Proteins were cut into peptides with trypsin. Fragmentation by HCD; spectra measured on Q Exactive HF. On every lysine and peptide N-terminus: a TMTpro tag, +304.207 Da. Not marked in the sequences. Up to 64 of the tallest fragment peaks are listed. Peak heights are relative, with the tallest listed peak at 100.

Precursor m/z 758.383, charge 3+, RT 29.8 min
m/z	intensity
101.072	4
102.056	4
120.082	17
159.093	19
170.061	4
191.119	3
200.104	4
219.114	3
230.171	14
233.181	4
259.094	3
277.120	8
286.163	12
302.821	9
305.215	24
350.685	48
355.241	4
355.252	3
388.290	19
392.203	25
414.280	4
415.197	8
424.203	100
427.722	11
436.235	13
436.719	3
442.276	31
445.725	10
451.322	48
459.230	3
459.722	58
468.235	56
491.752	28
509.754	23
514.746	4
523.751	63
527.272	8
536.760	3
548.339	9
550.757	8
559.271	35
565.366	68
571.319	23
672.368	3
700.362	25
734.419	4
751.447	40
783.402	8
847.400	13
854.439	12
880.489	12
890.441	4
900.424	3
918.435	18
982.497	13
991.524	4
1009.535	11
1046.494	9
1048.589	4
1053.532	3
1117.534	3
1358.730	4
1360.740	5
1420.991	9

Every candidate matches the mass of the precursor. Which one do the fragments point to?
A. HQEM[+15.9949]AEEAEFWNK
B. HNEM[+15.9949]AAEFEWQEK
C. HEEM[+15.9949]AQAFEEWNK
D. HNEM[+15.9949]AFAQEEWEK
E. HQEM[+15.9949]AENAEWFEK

C
A count of matched b and y ions gives 7 for A, 3 for B, 18 for C, 3 for D and 6 for E.

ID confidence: 99%
Fragment ions: 424.203 [b4++], 565.366 [y2], 523.751 [b6++], 459.722 [b5++], 451.322 [y1], 350.685 [b3++], 751.447 [y3], 559.271 [b7++], 442.276 [b1], 700.362 [b3], 305.215 [intact tag], 571.319 [b2], 159.093 [W immonium], 918.435 [b5], 120.082 [F immonium], 847.400 [b4], 982.497 [b6-CH4SO], 286.163 [b2++], 854.439 [b5-CH4SO], 880.489 [y4], 1009.535 [y5], 1046.494 [b6], 548.339 [y2-NH3], 277.120 [int. FE], 415.197 [b4-H2O++], 783.402 [b4-CH4SO], 550.757 [b7-NH3++], 734.419 [y3-NH3], 514.746 [b6-H2O++], 102.056 [E immonium], 200.104 [int. AQ], 414.280 [a1], 991.524 [y5-H2O], 101.072 [Q immonium], 890.441 [a5], 1117.534 [b7], 1053.532 [b7-CH4SO], 219.114 [int. AF], 191.119 [int. AF-CO], 900.424 [b5-H2O], 672.368 [a3], 259.094 [int. EE]